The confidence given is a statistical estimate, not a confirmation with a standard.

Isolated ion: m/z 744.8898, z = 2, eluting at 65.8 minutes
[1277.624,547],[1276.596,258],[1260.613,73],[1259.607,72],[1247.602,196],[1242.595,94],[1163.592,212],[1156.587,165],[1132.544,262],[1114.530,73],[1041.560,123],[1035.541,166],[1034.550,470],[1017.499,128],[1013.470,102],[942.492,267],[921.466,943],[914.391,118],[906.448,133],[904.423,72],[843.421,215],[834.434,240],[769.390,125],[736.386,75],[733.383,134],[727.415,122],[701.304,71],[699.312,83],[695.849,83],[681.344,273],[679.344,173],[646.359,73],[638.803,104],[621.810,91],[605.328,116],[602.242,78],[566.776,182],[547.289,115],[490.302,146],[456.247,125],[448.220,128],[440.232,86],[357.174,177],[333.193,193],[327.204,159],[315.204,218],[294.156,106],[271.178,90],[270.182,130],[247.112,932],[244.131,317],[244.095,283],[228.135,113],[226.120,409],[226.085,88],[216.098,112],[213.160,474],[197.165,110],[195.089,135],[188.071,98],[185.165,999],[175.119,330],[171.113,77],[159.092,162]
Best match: KISDANDVVVDKW (confidence 90%)
PTMs: none | Chemical formula: C66H105N17O22 | Calculated monoisotopic mass: 1487.7620 Da | Error: +2.0 ppm | Backbone bonds with an ion: 5 of 12 | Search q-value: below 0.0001 | Protein's organism: Bombyx mori | Neutral mass: 1487.765 Da
Explained peaks: Imm-W 159.092, y2 333.193, y3 448.220, y4 547.289, y5 646.359, y6-H2O 727.415, b8 843.421, b9 942.492, b10 1041.560, b11 1156.587, y11 1247.602

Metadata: Species: Bombyx mori. Sample details: material: whole animal; time: pupa, day 3 post-pupation; stage: pupa. Proteins were digested with trypsin. Precursors were fragmented using HCD; instrument: Orbitrap Exploris 480.